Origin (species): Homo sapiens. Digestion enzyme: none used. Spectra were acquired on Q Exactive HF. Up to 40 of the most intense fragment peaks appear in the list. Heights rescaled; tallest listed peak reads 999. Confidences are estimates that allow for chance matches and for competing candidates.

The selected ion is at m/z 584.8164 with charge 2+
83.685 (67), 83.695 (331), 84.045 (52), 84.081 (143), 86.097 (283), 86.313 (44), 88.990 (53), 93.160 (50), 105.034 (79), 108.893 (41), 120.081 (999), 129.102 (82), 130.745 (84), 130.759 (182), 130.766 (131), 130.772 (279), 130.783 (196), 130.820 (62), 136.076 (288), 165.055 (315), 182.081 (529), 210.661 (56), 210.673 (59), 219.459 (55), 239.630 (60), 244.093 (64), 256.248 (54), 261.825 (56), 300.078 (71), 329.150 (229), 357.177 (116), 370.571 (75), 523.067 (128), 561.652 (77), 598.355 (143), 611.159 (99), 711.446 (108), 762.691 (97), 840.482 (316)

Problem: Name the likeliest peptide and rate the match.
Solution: KLDQLIEFY
ID confidence: 0.99

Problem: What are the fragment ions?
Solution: 84.045 Imm-E-H2O | 84.081 Imm-K-NH3 | 86.097 Imm-L/I | 120.081 Imm-F | 136.076 Imm-Y | 182.081 y1 | 244.093 int DQ | 329.150 y2 | 357.177 int LDQ | 598.355 b5 | 711.446 b6 | 840.482 b7

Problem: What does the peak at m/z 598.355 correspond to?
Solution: The peak at m/z 598.355 is b5: the first 5 residues (KLDQL), charge 1+.

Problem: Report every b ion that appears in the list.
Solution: b5, b6 and b7.

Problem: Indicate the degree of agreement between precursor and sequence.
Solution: The calculated value is m/z 584.8161, and the resulting error is +0.6 ppm.

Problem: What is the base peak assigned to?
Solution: m/z 120.081, ion Imm-F, the immonium ion of phenylalanine.